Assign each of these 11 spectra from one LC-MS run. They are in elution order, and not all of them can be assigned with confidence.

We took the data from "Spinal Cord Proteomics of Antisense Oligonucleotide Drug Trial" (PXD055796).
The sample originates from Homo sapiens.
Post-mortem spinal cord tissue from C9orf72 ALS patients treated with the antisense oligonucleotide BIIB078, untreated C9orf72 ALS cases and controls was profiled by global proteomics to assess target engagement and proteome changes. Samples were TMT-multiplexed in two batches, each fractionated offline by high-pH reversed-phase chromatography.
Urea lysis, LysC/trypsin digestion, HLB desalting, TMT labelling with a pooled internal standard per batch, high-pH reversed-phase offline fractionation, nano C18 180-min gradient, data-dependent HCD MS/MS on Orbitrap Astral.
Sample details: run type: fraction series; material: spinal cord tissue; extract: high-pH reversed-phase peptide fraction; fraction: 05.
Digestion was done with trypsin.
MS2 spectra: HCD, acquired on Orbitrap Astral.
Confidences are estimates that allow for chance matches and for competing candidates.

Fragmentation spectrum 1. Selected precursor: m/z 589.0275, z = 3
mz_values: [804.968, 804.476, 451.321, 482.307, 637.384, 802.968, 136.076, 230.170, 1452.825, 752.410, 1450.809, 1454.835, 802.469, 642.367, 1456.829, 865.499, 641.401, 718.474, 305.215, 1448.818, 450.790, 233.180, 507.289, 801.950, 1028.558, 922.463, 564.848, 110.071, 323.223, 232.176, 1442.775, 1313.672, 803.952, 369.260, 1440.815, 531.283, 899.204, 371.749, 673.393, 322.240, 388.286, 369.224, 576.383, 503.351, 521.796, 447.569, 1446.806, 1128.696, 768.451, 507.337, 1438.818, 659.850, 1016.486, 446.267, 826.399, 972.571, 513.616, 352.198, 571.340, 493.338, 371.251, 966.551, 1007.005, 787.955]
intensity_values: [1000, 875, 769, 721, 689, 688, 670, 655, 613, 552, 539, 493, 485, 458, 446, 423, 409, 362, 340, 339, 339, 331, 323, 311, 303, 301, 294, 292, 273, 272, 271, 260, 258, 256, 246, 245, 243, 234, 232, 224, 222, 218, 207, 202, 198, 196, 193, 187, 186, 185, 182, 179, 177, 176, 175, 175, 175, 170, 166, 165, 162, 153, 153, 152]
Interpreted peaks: 451.321: y1 +K(+304.21), 637.384: y3 +GE, 752.410: y4 +D, 865.499: y5 +I, 1028.558: y6 +Y, 369.260: b1²⁺ +(+304.21)-K(+304.21), 450.790: b2²⁺ +Y, 507.337: b3²⁺ +I, 1128.696: b4 +D, 564.848: b4²⁺, 136.076: Imm-Y, 305.215: intact tag
Ranking: {"(+304.21)-K(+304.21)YIDGEK(+304.21)": "98%"}
Chemical formula: C62[13C]21H136N12[15N]6O22
Explained intensity: 23%
Residues whose order the peaks leave open: G5-E6

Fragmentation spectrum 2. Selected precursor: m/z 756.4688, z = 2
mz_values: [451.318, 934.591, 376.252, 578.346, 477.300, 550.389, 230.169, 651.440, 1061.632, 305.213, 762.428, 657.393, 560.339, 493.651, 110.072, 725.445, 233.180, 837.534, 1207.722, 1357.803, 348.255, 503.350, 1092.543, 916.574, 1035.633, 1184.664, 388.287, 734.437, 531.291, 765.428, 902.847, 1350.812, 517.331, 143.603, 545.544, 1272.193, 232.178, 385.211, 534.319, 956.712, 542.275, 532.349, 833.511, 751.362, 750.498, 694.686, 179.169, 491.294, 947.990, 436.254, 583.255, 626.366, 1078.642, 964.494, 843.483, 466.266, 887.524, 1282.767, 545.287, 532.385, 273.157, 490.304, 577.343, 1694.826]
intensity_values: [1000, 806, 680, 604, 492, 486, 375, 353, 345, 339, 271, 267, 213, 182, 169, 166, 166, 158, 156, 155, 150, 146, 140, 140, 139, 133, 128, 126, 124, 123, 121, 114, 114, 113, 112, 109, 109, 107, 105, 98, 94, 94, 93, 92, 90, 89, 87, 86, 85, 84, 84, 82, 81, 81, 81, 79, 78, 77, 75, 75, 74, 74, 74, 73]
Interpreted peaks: 451.318: y1 +K(+304.21), 550.389: y2 +V, 651.440: y3 +T, 750.498: y4 +V, 837.534: y5 +S, 934.591: y6 +P, 1035.633: y7 +T, 376.252: b1 +(+304.21)-A, 477.300: b2 +T, 578.346: b3 +T, 762.428: b5 +PS, 1061.632: b8 +VTV, 916.574: y6-H2O, 560.339: b3-H2O, 657.393: b4-H2O, 843.483: b6-H2O, 348.255: a1, 734.437: a5, 385.211: TPSV internal, 305.213: intact tag
Ranking: {"(+304.21)-ATTPSVTVK(+304.21)": "99%"}
Chemical formula: C55[13C]14H120N12[15N]4O20
Explained intensity: 58%
Residues whose order the peaks leave open: none

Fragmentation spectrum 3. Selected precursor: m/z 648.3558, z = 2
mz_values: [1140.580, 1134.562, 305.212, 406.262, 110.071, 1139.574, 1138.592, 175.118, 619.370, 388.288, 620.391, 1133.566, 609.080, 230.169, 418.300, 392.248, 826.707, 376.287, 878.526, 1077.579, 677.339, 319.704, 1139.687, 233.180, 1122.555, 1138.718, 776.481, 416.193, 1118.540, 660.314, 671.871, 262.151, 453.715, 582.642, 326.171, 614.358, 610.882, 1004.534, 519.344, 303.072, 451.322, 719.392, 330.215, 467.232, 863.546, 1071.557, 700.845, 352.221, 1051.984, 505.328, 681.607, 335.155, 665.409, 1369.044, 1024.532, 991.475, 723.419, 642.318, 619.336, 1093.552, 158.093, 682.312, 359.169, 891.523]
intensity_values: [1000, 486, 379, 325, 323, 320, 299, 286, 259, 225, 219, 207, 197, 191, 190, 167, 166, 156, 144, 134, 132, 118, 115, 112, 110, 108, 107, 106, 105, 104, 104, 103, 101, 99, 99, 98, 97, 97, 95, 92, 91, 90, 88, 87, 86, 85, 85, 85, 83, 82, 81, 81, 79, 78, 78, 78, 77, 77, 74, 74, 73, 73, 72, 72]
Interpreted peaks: 175.118: y1 +R, 262.151: y2 +S, 677.339: y6, 392.248: b1 +(+304.21)-S, 505.328: b2 +I, 619.370: b3 +N, 158.093: y1-NH3, 359.169: y3-NH3, 416.193: y4-NH3, 660.314: y6-NH3, 305.212: intact tag
Ranking: {"(+304.21)-SINPFGNSR": "90%"}
Chemical formula: C50[13C]7H91N15[15N]2O17
Explained intensity: 18%
Residues whose order the peaks leave open: P4-N7

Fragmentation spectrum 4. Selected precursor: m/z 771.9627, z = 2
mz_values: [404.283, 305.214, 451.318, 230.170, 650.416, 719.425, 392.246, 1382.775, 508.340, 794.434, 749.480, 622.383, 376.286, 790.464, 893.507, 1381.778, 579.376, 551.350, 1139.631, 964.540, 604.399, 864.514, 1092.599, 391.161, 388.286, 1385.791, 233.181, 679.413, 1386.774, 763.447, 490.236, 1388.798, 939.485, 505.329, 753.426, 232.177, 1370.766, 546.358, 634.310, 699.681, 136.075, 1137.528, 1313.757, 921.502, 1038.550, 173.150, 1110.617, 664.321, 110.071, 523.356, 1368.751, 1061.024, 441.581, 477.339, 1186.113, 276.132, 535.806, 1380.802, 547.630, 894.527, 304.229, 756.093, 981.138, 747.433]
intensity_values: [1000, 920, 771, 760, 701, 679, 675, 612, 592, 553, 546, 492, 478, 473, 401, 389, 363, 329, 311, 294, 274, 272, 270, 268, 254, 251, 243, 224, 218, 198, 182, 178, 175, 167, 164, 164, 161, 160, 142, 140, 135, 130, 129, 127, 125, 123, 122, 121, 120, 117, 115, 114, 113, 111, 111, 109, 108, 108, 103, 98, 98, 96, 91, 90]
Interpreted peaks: 451.318: y1 +K(+304.21), 579.376: y2 +Q, 650.416: y3 +A, 749.480: y4 +V, 864.514: y5 +D, 1139.631: y7 +FQ, 404.283: b1 +(+304.21)-V, 551.350: b2 +F, 679.413: b3 +Q, 794.434: b4 +D, 893.507: b5 +V, 964.540: b6 +A, 1092.599: b7 +Q, 376.286: a1, 523.356: a2, 763.447: p-NH3²⁺, 391.161: FQD internal, 305.214: intact tag
Ranking: {"(+304.21)-VFQDVAQK(+304.21)": "99%"}
Chemical formula: C58[13C]14H117N13[15N]4O19
Explained intensity: 44%
Residues whose order the peaks leave open: none

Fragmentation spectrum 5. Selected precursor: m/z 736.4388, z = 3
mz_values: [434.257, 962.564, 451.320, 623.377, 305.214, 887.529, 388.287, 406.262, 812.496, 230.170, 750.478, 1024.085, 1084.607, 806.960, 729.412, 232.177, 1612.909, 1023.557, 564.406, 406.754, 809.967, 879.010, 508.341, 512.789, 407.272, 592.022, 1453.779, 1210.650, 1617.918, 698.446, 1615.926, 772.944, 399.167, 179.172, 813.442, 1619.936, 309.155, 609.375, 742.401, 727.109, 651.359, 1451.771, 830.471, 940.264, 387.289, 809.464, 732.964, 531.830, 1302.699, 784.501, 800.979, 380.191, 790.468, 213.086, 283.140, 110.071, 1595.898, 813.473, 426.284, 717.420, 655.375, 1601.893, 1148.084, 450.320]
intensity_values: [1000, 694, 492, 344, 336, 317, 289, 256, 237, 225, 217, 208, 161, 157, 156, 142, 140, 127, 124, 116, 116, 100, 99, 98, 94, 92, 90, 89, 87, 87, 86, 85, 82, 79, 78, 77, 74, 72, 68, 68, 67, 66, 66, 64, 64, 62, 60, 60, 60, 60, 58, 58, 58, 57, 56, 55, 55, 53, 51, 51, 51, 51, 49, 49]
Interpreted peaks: 451.320: y1 +K(+304.21), 564.406: y2 +L, 750.478: y3 +W, 962.564: y5 +PD, 790.468: y8²⁺ +NAK(+304.21), 887.529: y10²⁺ +PP, 592.022: y10³⁺, 434.257: b1 +(+304.21)-E, 742.401: b4 +PPN, 813.442: b5 +A, 623.377: b6²⁺ +K(+304.21), 729.412: b8²⁺ +PD, 879.010: b10²⁺ +WL, 406.262: a1, 213.086: PD internal, 283.140: PNA internal, 309.155: PPN internal, 380.191: PPNA internal, 399.167: PDW internal, 812.496: PPNAK(+304.21) internal, 305.214: intact tag
Ranking: {"(+304.21)-EPPNAK(+304.21)PDWLK(+304.21)": "99%"}
Chemical formula: C84[13C]21H166N18[15N]6O26
Explained intensity: 55%
Residues whose order the peaks leave open: P7-D8

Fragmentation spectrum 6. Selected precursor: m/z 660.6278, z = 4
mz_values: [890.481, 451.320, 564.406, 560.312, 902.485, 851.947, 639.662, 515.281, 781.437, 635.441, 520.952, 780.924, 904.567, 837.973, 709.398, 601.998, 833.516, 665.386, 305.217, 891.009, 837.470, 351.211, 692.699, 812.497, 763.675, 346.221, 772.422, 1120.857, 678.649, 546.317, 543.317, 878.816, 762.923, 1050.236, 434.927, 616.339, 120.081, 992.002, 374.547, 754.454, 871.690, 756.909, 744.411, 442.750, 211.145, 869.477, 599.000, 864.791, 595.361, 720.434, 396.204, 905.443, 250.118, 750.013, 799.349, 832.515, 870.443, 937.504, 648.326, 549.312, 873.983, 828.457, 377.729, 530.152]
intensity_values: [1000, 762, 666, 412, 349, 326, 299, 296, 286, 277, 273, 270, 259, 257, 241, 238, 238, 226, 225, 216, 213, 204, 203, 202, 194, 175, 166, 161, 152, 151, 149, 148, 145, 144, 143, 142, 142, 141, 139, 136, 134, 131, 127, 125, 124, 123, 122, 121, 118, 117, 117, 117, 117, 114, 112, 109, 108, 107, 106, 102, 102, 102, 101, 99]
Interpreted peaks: 451.320: y1 +K(+304.21), 564.406: y2 +L, 635.441: y3 +A, 754.454: b4, 377.729: b4²⁺, 560.312: b7²⁺ +EVH, 665.386: b9²⁺ +PI, 780.924: b12²⁺ +SSG, 520.952: b12³⁺, 837.470: b13²⁺ +L, 937.504: b15²⁺ +EA, 692.699: b17³⁺ +MA, 772.422: b12-NH3²⁺, 828.457: b13-H2O²⁺, 305.217: intact tag, 837.973: b13²⁺+i
Ranking: {"(+304.21)-QALHEVHPISSGLEAMALK(+304.21)": "99%"}
Chemical formula: C105[13C]14H197N27[15N]4O33S
Explained intensity: 34%
Residues whose order the peaks leave open: Q1-H4, E5-H7, P8-I9, S10-G12, E14-A15

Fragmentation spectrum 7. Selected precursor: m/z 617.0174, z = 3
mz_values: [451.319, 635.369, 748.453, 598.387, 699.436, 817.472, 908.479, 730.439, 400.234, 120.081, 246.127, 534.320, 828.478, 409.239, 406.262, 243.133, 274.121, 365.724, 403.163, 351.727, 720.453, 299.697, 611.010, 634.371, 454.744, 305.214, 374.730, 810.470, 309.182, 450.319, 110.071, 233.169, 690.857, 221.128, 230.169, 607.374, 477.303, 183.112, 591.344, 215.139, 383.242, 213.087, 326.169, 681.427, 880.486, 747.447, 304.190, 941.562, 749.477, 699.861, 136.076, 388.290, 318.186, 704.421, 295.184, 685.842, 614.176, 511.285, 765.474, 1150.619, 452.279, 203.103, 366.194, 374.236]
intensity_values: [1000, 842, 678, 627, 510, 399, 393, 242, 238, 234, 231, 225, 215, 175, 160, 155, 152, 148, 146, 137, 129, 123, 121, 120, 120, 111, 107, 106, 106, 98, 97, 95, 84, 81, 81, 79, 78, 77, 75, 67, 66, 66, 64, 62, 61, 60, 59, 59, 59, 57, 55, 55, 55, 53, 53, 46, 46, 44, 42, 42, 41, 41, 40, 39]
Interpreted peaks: 451.319: y1 +K(+304.21), 598.387: y2 +F, 299.697: y2²⁺, 699.436: y3 +T, 828.478: y4 +E, 941.562: y5 +L, 406.262: b1 +(+304.21)-T, 477.303: b2 +A, 534.320: b3 +G, 635.369: b4 +T, 748.453: b5 +I, 908.479: b6 +C(+57.02), 1150.619: b8 +LE, 681.427: y3-H2O, 810.470: y4-H2O, 730.439: b5-H2O, 607.374: a4, 720.453: a5, 880.486: a6, 611.010: p-H2O³⁺, 215.139: TI internal, 243.133: LE internal, 246.127: IC(+57.02)-CO internal, 274.121: IC(+57.02) internal, 403.163: C(+57.02)LE internal, 120.081: Imm-F, 305.214: intact tag
Ranking: {"(+304.21)-TAGTIC(+57.02)LETFK(+304.21)": "99%"}
Chemical formula: C70[13C]14H139N15[15N]4O24S
Explained intensity: 68%
Residues whose order the peaks leave open: none

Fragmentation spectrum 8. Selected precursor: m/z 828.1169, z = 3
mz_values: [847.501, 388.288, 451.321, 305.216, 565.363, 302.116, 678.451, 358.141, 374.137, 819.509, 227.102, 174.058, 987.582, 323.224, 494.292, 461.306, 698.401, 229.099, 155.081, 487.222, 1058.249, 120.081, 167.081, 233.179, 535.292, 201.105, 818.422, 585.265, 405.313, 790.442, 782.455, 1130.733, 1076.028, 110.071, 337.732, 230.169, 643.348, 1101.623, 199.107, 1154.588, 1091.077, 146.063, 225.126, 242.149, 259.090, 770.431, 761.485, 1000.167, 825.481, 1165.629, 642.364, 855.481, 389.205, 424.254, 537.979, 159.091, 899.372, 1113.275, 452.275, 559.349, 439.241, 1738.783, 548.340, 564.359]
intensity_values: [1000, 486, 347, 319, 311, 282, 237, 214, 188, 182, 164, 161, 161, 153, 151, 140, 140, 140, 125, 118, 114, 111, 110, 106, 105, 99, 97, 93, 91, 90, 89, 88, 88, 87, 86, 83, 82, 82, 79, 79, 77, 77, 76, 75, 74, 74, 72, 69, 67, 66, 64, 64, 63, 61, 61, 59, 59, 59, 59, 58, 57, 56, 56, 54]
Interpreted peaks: 451.321: y1 +K(+304.21), 565.363: y2 +N, 678.451: y3 +L, 825.481: y4 +M(+15.99), 1165.629: y7 +NPE, 818.422: y11²⁺, 770.431: y14³⁺ +QLK(+304.21), 174.058: b1 +(+42.01)-M, 302.116: b2 +Q, 847.501: b4 +LK(+304.21), 424.254: b4²⁺, 548.340: y2-NH3, 761.485: y4-CH4SO, 987.582: y6-CH4SO, 1101.623: y7-CH4SO, 146.063: a1, 819.509: a4, 358.141: PME internal, 374.137: PEM(+15.99) internal, 487.222: PEM(+15.99)L internal, 790.442: K(+304.21)PME internal, 305.216: intact tag
Ranking: {"(+42.01)-MQLK(+304.21)PMEINPEM(+15.99)LNK(+304.21)": "98%"}
Chemical formula: C96[13C]14H186N22[15N]4O31S3
Explained intensity: 50%
Residues whose order the peaks leave open: L3-K4, P5-I8, N9-E11

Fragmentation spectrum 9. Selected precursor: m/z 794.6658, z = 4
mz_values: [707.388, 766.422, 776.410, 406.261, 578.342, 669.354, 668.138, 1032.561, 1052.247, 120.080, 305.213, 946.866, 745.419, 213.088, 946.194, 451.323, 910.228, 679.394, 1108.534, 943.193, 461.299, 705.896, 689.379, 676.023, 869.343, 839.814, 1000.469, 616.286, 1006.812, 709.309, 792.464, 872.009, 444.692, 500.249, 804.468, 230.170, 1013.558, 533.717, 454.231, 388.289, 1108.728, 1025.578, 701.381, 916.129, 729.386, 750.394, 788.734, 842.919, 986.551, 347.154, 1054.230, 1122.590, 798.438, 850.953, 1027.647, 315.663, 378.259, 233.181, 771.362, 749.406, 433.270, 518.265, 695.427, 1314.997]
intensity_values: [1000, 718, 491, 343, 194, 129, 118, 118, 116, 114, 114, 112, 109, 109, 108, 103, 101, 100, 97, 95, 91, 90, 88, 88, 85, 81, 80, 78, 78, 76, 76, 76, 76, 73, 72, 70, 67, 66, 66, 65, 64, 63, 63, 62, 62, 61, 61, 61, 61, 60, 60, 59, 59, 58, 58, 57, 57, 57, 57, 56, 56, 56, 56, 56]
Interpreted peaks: 729.386: y7, 1122.590: y10 +VFF, 709.309: b3 +(+304.21)-C(+57.02)ED, 869.343: b4 +C(+57.02), 120.080: Imm-F, 305.213: intact tag
Ranking: {"(+304.21)-C(+57.02)EDC(+57.02)QSLVK(+304.21)PDIVFFGESLPAR": "60%"}

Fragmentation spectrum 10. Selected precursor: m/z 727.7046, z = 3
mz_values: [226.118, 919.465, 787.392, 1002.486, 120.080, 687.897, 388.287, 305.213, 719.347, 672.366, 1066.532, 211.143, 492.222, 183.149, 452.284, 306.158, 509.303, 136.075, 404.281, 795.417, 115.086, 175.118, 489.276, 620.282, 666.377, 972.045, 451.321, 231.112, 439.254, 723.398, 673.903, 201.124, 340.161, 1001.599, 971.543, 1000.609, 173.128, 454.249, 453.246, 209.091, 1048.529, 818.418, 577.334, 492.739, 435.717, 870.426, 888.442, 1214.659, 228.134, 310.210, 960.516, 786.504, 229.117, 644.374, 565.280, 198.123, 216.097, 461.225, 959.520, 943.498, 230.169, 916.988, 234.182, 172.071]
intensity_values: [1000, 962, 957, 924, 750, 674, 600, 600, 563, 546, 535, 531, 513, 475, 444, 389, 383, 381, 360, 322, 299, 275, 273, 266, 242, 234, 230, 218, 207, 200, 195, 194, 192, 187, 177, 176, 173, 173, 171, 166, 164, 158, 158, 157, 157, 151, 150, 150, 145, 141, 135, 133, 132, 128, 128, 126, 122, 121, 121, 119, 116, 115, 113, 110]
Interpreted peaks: 175.118: y1 +R, 306.158: y2 +M, 492.222: y4 +GE, 620.282: y5 +Q, 719.347: y6 +V, 818.418: y7 +V, 919.465: y8 +T, 1066.532: y9 +F, 452.284: b1 +(+304.21)-F, 509.303: b2 +G, 672.366: b3 +Y, 787.392: b4 +D, 888.442: b5 +T, 1002.486: b6 +N, 1048.529: y9-H2O, 870.426: b5-H2O, 644.374: a3, 173.128: TV-CO internal, 201.124: TV internal, 216.097: TN internal, 228.134: NL internal, 120.080: Imm-F, 136.075: Imm-Y, 305.213: intact tag
Ranking: {"(+304.21)-FGYDTNLFTVVQGEMR": "99%"}
Chemical formula: C92[13C]7H150N22[15N]2O29S
Explained intensity: 51%
Residues whose order the peaks leave open: G13-E14

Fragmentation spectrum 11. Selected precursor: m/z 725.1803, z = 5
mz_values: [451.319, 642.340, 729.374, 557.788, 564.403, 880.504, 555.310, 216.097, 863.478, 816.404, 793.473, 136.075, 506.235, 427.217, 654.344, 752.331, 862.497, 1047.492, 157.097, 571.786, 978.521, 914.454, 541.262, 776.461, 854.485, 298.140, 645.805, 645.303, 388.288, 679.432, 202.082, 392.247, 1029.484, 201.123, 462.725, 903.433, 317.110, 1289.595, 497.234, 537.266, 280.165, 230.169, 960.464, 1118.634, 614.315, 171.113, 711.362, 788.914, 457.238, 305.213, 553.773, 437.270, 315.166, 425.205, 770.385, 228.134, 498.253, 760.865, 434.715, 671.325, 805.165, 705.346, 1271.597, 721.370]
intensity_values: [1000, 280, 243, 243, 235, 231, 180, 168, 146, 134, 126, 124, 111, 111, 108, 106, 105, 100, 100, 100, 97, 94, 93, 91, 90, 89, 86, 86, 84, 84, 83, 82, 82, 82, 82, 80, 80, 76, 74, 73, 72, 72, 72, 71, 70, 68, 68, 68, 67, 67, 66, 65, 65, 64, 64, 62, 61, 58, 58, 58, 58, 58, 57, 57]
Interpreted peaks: 451.319: y1 +K(+304.21), 564.403: y2 +L, 679.432: y3 +D, 793.473: y4 +N, 880.504: y5 +S, 392.247: b1 +(+304.21)-S, 555.310: b2 +Y, 642.340: b3 +S, 729.374: b4 +S, 816.404: b5 +S, 903.433: b6 +S, 960.464: b7 +G, 1047.492: b8 +S, 862.497: y5-H2O, 863.478: y5-NH3, 1118.634: y8-NH3, 711.362: b4-H2O, 1029.484: b8-H2O, 171.113: VA internal, 201.123: SL internal, 202.082: SN internal, 216.097: SQ internal, 228.134: NL internal, 315.166: SQV internal, 317.110: SND internal, 427.217: PSLE internal, 541.262: PSLEN internal, 654.344: PSLENL internal, 136.075: Imm-Y, 305.213: intact tag
Ranking: {"(+304.21)-SYSSSSGSLMPSLENLDLSQVAAISNDLK(+304.21)": "90%"}
Chemical formula: C143[13C]14H259N35[15N]4O55S
Explained intensity: 62%
Residues whose order the peaks leave open: L9-I24